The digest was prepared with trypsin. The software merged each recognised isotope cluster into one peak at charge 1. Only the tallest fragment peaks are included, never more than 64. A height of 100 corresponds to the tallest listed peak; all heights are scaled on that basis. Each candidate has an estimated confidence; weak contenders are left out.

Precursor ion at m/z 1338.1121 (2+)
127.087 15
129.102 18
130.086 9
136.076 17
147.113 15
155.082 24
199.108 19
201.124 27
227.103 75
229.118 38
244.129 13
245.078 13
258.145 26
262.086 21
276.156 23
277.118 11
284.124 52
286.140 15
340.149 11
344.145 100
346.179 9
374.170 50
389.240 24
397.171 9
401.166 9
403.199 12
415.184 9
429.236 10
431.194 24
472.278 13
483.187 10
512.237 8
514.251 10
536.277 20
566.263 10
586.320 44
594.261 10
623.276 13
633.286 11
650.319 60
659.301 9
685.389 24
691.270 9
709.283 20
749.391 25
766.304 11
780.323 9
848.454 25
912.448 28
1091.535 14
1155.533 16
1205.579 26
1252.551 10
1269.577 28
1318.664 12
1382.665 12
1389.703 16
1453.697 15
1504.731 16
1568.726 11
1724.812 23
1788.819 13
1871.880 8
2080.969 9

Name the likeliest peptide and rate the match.
VEDLGPEFGYDALNNEYVNM(+15.99)IEK - almost certain

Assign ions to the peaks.
internal-GP-CO: 127.09
y1-H2O: 129.10
y1-NH3: 130.09
imm Y: 136.08
y1: 147.11
internal-GP: 155.08
internal-PE-CO: 199.11
a2: 201.12
internal-PE: 227.10
b2: 229.12
internal-ED: 245.08
y2-H2O: 258.15
internal-NM(+15.99): 262.09
y2: 276.16
internal-EF: 277.12
internal-GPE: 284.12
internal-DLG: 286.14
b3: 344.15
internal-PEF: 374.17
y3: 389.24
internal-EDLG: 415.18
internal-GPEF: 431.19
y4-CH4SO: 472.28
internal-FGYD: 483.19
b5: 514.25
y4: 536.28
y5-CH4SO: 586.32
y5-NH3: 633.29
y5: 650.32
y6-CH4SO: 685.39
internal-PEFGYD: 709.28
y6: 749.39
y7-CH4SO: 848.45
y7: 912.45
y9-CH4SO: 1091.54
y9: 1155.53
y10-CH4SO: 1205.58
y10-NH3: 1252.55
y10: 1269.58
y11-CH4SO: 1318.66
y11: 1382.67
y12-CH4SO: 1389.70
y12: 1453.70
y13-CH4SO: 1504.73
y13: 1568.73
y15-CH4SO: 1724.81
y15: 1788.82
y16-CH4SO: 1871.88

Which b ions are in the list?
b2, b3 and b5.

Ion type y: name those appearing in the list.
y1, y2, y3, y4, y5, y6, y7, y9, y10, y11, y12, y13 and y15.

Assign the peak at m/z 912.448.
Identity of m/z 912.448: y7 - the last 7 residues (YVNMIEK), charge 1+.